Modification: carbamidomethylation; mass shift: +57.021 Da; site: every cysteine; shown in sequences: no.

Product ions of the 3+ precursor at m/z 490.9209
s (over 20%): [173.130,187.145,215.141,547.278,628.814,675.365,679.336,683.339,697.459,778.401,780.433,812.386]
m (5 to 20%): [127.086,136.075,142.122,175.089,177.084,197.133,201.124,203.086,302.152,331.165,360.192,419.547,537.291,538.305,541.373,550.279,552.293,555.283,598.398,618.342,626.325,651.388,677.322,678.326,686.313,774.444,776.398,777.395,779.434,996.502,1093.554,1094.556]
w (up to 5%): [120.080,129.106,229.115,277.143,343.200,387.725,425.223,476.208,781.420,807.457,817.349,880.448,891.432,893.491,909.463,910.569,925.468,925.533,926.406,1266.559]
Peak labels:
626.325 → y4
683.339 → y5 +G
812.386 → y6 +E
925.468 → y7 +L
996.502 → y8 +A
1093.554 → y9 +P
547.278 → y9 2+
628.814 → y10 2+ +Y
419.547 → y10 3+
679.336 → y11 2+ +T
215.141 → b2 +IT
360.192 → b3-H2O
187.145 → a2
136.075 → Y immonium
ID: ITYPALEGHQWR - high, 99%
Mods: none; Elemental formula: C68H99N19O18; Mass error: -0.5 ppm; Matched intensity: 40%; Backbone bonds with an ion: 8 of 11; Measured neutral mass: 1469.741 Da

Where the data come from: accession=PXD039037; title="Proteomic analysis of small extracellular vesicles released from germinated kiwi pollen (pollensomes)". organism=Actinidia chinensis. Sample conditions: material: extracellular vesicles from pollen; treatment: germinated pollen; medium: germination medium (10% sucrose, boric acid, calcium nitrate). Proteolysis was carried out with trypsin. Spectrometer: TripleTOF 6600.